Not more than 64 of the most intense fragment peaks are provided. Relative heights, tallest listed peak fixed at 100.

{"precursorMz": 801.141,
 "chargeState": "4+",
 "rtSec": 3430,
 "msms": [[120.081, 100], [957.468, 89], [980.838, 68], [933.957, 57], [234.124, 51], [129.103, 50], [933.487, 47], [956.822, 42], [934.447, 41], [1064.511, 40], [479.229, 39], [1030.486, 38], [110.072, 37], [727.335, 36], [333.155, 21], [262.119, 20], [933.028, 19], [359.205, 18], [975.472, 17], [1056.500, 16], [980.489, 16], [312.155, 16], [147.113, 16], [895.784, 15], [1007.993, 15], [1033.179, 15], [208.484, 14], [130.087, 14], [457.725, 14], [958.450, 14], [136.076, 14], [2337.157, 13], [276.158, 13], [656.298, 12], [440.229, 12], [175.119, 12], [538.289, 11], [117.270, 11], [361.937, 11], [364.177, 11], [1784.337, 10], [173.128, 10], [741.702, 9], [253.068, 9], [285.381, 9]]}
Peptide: [Delta:H(2)C(2)]-LYHSEAFTVNFGDTEEAKKQINDYVEK - 35% or anything else - 65%
Measured neutral mass: 3200.535 Da
Marked peaks:
* 147.113 = y1+
* 276.158 = y2+
* 538.289 = y4+
* 933.957 = y16++
* 1064.511 = y18++
* 440.229 = b3+
* 656.298 = b5+
* 727.335 = b6+
* 364.177 = b6++
* 975.472 = b8+
* 129.103 = y1-H2O+
* 130.087 = y1-NH3+
* 479.229 = b8-H2O++
* 1056.500 = b9-H2O+
* 110.072 = imm(H)
* 120.081 = imm(F)
* 136.076 = imm(Y)

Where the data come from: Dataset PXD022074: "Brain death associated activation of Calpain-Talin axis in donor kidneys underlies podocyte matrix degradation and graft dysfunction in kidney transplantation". Taxonomy: Homo sapiens. The sample: run type: fraction series; material: kidney cortex biopsy, pooled; fraction: gel slice 12. The proteins had been digested by trypsin. The measurements were made on Q Exactive HF.